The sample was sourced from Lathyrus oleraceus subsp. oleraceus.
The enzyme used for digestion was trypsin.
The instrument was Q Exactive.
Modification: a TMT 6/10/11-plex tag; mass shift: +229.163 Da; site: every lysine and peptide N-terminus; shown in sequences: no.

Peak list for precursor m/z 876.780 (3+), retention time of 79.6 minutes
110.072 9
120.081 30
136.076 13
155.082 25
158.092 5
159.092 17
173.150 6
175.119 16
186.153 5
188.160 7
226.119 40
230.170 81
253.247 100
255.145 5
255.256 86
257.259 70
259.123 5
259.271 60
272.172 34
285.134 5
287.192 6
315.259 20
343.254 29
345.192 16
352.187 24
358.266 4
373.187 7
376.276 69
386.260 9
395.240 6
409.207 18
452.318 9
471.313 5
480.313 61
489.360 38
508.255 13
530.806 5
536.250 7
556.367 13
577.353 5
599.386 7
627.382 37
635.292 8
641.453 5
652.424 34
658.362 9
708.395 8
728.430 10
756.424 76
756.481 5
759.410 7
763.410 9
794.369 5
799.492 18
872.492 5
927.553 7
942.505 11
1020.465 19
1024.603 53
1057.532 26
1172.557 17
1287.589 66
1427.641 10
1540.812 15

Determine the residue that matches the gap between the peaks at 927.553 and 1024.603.
The gap equals 97.050 and corresponds to proline (P), which has a residue mass of 97.053.

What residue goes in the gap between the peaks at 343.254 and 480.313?
Gap 137.059: histidine (H), residue mass 137.059.

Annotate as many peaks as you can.
376.276 = y1 +K, 489.360 = y2 +I, 652.424 = y3 +Y, 799.492 = y4 +F, 927.553 = y6 +GA, 1024.603 = y7 +P, 343.254 = b1 +I, 480.313 = b2 +H, 627.382 = b3 +F, 756.424 = b4 +E, 942.505 = b5 +W, 1057.532 = b6 +D, 1172.557 = b7 +D, 1287.589 = b8 +D, 358.266 = y1-H2O, 635.292 = b8-H2O 2+, 1427.641 = b10-CH4SO, 315.259 = a1, 452.318 = a2, 599.386 = a3, 728.430 = a4, 155.082 = internal PG, 226.119 = internal PGA, 285.134 = internal HF, 373.187 = internal PGAF, 536.250 = internal PGAFY, 110.072 = H immonium, 120.081 = F immonium, 136.076 = Y immonium, 159.092 = W immonium, 230.170 = whole tag

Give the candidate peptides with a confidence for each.
- IHFEWDDDM(ox)GIPGAFYIK	0.99

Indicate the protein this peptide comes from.
Seed linoleate 9S-lipoxygenase-3 (LOX1.3, P09918, Pisum sativum), residues 104 to 121; the same sequence is also encoded elsewhere (other genes: 1).

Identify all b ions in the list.
b1, b2, b3, b4, b5, b6, b7 and b8.

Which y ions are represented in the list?
y1, y2, y3, y4, y6 and y7.

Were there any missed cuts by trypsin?
Count: 0.